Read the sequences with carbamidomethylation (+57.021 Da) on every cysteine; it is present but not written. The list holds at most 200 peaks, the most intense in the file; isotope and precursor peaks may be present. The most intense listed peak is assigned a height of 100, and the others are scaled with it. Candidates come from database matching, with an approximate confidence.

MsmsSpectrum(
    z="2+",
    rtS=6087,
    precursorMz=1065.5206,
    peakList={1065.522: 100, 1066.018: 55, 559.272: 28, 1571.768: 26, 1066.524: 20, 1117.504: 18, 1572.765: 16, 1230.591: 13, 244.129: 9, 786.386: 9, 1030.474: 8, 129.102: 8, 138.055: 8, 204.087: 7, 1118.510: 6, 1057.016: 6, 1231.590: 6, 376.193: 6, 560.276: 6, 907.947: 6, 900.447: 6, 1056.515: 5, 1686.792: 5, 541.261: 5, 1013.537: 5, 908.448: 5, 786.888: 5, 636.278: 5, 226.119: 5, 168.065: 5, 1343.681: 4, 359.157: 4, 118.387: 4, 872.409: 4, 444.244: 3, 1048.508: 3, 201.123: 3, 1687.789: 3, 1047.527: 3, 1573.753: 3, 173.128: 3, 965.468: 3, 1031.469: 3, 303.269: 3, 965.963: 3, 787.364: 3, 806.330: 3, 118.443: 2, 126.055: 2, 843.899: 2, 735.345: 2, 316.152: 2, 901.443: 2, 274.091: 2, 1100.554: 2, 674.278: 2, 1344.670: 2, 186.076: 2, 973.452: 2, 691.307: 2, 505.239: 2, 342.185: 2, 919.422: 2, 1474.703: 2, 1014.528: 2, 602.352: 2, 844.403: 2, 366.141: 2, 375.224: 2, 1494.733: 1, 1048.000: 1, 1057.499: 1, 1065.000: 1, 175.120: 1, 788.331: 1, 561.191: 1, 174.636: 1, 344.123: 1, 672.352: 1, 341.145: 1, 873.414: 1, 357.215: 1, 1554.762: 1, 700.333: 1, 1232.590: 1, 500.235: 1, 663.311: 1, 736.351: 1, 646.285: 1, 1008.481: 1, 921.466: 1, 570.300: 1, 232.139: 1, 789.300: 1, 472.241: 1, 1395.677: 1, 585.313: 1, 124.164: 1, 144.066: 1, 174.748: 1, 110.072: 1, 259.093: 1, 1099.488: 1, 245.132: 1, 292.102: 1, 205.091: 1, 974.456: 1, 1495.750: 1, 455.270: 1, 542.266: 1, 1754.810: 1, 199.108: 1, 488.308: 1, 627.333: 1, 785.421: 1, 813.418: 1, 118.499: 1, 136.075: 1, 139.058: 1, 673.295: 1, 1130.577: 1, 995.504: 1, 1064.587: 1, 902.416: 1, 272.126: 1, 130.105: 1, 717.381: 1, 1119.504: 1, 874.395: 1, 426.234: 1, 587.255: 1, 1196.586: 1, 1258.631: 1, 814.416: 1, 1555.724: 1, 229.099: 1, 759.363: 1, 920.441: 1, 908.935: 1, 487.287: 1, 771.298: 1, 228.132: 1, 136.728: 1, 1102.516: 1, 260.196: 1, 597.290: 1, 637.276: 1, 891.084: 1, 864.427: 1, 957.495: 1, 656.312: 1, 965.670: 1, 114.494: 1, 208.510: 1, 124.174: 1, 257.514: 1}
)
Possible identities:
- SLDKDPMLLSGTHVMEGSGR - firm, 99%
Theoretical neutral mass: 2129.0245 Da | Mass error: +1.0 ppm | Backbone bonds with an ion: 17 of 19 | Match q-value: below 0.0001 | Protein: Plasma membrane calcium-transporting ATPase 4 (ATP2B4, P23634) | Residues whose order the peaks leave open: S1-L2, G17-S18
Ions assigned:
y1	175.12
y2	232.14
y4	376.19
y5	505.24
y6	636.28
y7	735.35
y8	872.41
y9	973.45
y10	1030.47
y11	1117.50
y12	1230.59
y13	1343.68
y13++	672.35
y14	1474.70
y15	1571.77
y15++	786.39
y16	1686.79
y16++	843.90
y17++	907.95
y18++	965.47
b2	201.12
b3	316.15
b4	444.24
b5	559.27
b7	787.36
b8	900.45
b9	1013.54
b10	1100.55
b12	1258.63
b13	1395.68
b15++	813.42
y11-H2O	1099.49
y15-NH3	1554.76
b4-H2O	426.23
b5-H2O	541.26
b11-H2O++	570.30
a2	173.13
precursor-H2O++	1056.52
precursor++	1065.52
internal-PM	229.10
internal-DK	244.13
internal-ML	245.13
internal-PML	342.19
internal-LDK	357.22
internal-DKD	359.16
internal-PMLL	455.27
internal-LDKD	472.24
imm H	110.07
b5-H2O iso1	542.27
b5 iso1	560.28
y6 iso1	637.28
y7 iso1	736.35
y15++ iso1	786.89
y16++ iso1	844.40
y8 iso1	873.41
y17++ iso1	908.45
y18++ iso1	965.96
y9 iso1	974.46
y10 iso1	1031.47
precursor-H2O++ iso1	1057.02
precursor++ iso1	1066.02
precursor++ iso2	1066.52
y11 iso1	1118.51
y11 iso2	1119.50
y12 iso1	1231.59
y12 iso2	1232.59
y15 iso1	1572.77
y16 iso1	1687.79

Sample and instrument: The sample is from Homo sapiens. Conditions of this sample: material: brain tissue; clinical group: idiopathic Parkinson's disease. Enzyme: trypsin. Setup: Q Exactive HF, HCD.